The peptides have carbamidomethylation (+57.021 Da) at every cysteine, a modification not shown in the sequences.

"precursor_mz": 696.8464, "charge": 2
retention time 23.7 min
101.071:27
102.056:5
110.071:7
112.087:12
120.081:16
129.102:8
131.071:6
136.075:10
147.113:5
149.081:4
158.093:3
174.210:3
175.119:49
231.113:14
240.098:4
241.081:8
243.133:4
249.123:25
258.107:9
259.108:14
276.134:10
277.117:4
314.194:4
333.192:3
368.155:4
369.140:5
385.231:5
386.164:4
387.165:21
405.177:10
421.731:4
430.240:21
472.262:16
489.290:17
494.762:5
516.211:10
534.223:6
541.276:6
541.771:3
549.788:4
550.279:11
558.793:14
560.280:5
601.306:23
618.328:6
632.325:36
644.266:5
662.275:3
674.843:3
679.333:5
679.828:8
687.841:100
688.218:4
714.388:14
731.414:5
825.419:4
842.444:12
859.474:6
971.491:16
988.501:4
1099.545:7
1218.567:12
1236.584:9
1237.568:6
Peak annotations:
mz,ion
101.071,imm. Q
102.056,a1
112.087,imm. R-NH3
120.081,imm. F
158.093,y1-NH3
175.119,y1
240.098,internal QE-H2O
243.133,internal LE
249.123,a2
258.107,internal QE
259.108,b2-H2O
276.134,internal FQ
277.117,b2
314.194,y2-NH3
368.155,internal QEQ-H2O
385.231,y3-NH3
386.164,internal QEQ
387.165,b3-H2O
405.177,b3
421.731,y7-NH3++
430.240,y7++
472.262,y4-NH3
489.290,y4
494.762,y8++
516.211,b4-H2O
534.223,b4
549.788,y9-H2O++
550.279,y9-NH3++
558.793,y9++
601.306,y5-NH3
618.328,y5
632.325,y10++
644.266,b5-H2O
662.275,b5
687.841,prec-H2O++
714.388,y6-NH3
731.414,y6
842.444,y7-NH3
859.474,y7
971.491,y8-NH3
988.501,y8
1099.545,y9-NH3
1218.567,b10
Sequence: EFQEQLESARR [99%]
PTMs: none
Elemental formula: C58H93N19O21
Monoisotopic mass: 1391.6793 Da
Precursor mass error: -0.8 ppm
Intensity explained: 82%
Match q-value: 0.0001
Observed mass: 1391.678 Da
Residues whose order the peaks leave open: S8-R10

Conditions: Sample source (organism): Mus musculus. Sample details: strain: B16F10; material: cells; genotype: stable expression of TurboID-MFN2; extract: streptavidin pull-down of biotinylated proteins. Peptides were generated by digestion with trypsin. Peptides were fragmented with HCD and the spectra were recorded on Q Exactive.